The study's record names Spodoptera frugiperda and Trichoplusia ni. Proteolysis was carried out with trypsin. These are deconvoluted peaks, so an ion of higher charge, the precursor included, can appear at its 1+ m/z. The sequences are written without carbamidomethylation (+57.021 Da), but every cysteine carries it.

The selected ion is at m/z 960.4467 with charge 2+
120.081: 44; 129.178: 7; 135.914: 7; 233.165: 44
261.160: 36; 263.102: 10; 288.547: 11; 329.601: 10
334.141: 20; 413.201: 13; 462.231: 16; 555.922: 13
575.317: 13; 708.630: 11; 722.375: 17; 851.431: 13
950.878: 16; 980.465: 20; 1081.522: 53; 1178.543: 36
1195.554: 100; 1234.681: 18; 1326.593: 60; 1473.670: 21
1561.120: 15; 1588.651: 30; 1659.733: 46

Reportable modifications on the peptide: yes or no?
No modification to report.

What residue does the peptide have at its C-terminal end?
Arginine (R)

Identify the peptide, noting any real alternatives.
LFADFMNTEEFISEAR
Assignment confidence: 99%
Other contenders: none

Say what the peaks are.
| m/z | ion |
|---|---|
| 120.081 | F immonium |
| 233.165 | a2 |
| 261.160 | b2 |
| 263.102 | int(DF) |
| 334.141 | int(FAD) |
| 462.231 | y4 |
| 575.317 | y5 |
| 722.375 | y6 |
| 851.431 | y7 |
| 980.465 | y8 |
| 1081.522 | y9 |
| 1178.543 | y10-NH3 |
| 1195.554 | y10 |
| 1326.593 | y11 |
| 1473.670 | y12 |
| 1659.733 | y14 |

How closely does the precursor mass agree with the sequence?
A theoretical m/z of 960.4458 puts the error at +0.9 ppm.